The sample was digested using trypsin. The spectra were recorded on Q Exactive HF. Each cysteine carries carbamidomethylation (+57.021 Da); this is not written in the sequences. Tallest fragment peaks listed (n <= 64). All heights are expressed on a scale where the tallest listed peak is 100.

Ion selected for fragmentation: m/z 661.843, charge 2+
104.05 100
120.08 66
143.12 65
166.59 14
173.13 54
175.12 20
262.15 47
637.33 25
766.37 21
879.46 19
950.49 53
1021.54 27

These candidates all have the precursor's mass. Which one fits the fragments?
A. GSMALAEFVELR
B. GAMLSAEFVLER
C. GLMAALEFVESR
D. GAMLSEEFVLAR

Candidate C. Matched b and y ions by option: 1 for A, 2 for B, 7 for C and 2 for D.

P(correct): 99%
Matched peaks:
104.05	imm. M
120.08	imm. F
143.12	a2
175.12	y1
262.15	y2
637.33	y5
766.37	y6
879.46	y7
950.49	y8
1021.54	y9